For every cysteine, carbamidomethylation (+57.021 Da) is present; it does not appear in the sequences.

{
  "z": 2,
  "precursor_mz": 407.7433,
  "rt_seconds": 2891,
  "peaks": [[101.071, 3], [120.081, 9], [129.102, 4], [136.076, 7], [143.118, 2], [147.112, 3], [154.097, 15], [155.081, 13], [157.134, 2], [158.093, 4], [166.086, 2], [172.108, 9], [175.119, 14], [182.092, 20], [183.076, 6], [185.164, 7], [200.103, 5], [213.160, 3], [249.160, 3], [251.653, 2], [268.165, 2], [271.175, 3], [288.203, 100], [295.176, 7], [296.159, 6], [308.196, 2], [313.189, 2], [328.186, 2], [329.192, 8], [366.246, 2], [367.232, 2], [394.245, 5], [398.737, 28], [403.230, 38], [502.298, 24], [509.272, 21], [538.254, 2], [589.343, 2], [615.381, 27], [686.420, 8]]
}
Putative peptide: QAIVDIR, strong, 85% / QALVDLR, very weak, 15%
These differ only by I and L, which have the same mass.
Modified residues: none
Calculated mass: 813.4709 Da
Error: +1.5 ppm
Matched intensity: 82%
Backbone bonds with an ion: 6 of 6
Neutral mass: 813.472 Da
Order not shown by the fragments: none
Fragment annotation (first sequence): {"101.071": "a1", "158.093": "y1-NH3", "172.108": "a2", "175.119": "y1", "182.092": "b2-H2O", "183.076": "b2-NH3", "185.164": "internal IV-CO", "200.103": "b2", "213.160": "internal IV", "251.653": "y4(2+)", "271.175": "y2-NH3", "288.203": "y2", "295.176": "b3-H2O", "296.159": "b3-NH3", "308.196": "y5(2+)", "313.189": "b3", "328.186": "internal IVD", "394.245": "b4-H2O", "398.737": "precursor-H2O(2+)", "403.230": "y3", "502.298": "y4", "509.272": "b5-H2O", "615.381": "y5", "686.420": "y6"}

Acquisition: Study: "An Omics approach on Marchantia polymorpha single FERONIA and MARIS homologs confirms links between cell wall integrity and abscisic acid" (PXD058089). This sample is of Marchantia polymorpha origin. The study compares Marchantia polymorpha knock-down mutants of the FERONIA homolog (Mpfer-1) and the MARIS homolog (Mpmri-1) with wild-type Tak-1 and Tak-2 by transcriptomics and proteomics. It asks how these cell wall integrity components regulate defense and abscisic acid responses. Recorded for this sample: run type: fraction series; material: thallus with rhizoids; pooled conditions: Tak-1, Tak-2, Mpfer-1, Mpmri-1; extract: strong cation exchange fractionation; fraction: SCX fraction 6. Digestion protease: trypsin. Instrument = Q Exactive Plus; fragmentation = HCD.